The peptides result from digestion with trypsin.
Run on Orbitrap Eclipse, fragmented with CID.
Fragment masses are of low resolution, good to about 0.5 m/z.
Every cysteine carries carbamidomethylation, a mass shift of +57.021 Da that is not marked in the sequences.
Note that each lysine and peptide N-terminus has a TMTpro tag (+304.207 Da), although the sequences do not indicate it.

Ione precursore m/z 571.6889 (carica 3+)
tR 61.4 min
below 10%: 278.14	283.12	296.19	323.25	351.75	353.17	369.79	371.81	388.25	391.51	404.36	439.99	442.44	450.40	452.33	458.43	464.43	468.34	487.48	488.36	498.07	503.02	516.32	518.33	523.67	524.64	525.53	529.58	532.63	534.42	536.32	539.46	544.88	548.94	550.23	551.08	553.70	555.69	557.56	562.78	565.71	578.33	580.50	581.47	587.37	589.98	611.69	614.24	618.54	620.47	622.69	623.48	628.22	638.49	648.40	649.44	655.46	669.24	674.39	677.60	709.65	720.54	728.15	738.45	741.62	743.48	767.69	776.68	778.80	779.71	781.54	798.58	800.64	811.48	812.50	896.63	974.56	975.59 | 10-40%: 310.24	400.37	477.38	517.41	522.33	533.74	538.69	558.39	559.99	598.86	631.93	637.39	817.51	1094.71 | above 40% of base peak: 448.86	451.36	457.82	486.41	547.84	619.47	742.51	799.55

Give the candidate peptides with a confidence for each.
VLPQGPPTPAK
Confidence: 99%

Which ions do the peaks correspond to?
451.36 (y1); 522.33 (y2); 619.47 (y3); 310.24 (y3^2); 720.54 (y4); 817.51 (y5); 457.82 (y6^2); 486.41 (y7^2); 598.86 (y9^2); 404.36 (b1); 517.41 (b2); 742.51 (b4); 799.55 (b5); 896.63 (b6); 448.86 (b6^2); 1094.71 (b8); 547.84 (b8^2); 631.93 (b10^2); 477.38 (y7-18^2); 781.54 (b5-18); 587.37 (b9-18^2); 400.37 (b5^2 or y5-18^2); 452.33 (y1 isotope); 518.33 (b2 isotope); 620.47 (y3 isotope); 743.48 (b4 isotope); 800.64 (b5 isotope)

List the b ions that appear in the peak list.
b1, b2, b4, b5, b6, b8 and b10.

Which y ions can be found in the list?
y1, y2, y3, y4, y5, y6, y7 and y9.

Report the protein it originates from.
Codanin-1 (CDAN1, Q8IWY9), residues 64 to 74.

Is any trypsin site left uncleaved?
No.